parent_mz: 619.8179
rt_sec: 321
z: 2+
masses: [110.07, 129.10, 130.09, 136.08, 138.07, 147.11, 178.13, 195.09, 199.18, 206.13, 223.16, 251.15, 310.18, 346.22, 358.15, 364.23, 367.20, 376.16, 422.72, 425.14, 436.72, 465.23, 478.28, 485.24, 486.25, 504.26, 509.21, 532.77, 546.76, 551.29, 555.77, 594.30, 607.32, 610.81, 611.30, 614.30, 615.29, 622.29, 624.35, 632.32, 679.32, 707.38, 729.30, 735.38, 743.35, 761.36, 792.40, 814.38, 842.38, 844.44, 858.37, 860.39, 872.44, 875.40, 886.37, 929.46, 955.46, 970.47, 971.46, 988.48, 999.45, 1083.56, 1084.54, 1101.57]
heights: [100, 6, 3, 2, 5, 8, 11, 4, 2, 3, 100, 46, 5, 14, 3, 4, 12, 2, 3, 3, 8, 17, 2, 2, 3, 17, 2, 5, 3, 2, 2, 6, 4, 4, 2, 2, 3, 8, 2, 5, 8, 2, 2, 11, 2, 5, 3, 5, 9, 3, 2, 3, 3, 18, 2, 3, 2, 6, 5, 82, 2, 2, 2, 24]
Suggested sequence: HILNEQHGYK, probability 99%
Mods: none | Formula: C55H83N17O16 | Error: +0.7 ppm | Intensity explained: 86% | Precursor neutral mass: 1237.621 Da | Order taken from the database: none
Matched peaks: imm(H) (110.07), y1-18 (129.10), y1-17 (130.09), imm(Y) (136.08), y1 (147.11), int(HG) (195.09), a2 (223.16), b2 (251.15), y2 (310.18), b3-18 (346.22), int(HGY) (358.15), b3 (364.23), y3 (367.20), b7^2 (436.72), b8^2 (465.23), b4 (478.28), int(LNEQ) (485.24), y4-18 (486.25), y4 (504.26), int(NEQH) (509.21), b9^2 (546.76), y9^2 (551.29), b5 (607.32), p-18^2 (610.81), p-17^2 (611.30), y5-17 (615.29), y5 (632.32), a6 (707.38), b6 (735.38), y6-18 (743.35), y6 (761.36), a7 (844.44), y7-17 (858.37), b7 (872.44), y7 (875.40), b8 (929.46), y8-18 (970.47), y8-17 (971.46), y8 (988.48), y9-18 (1083.56), y9-17 (1084.54), y9 (1101.57)

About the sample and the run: The digestion used trypsin. Fragmented using HCD.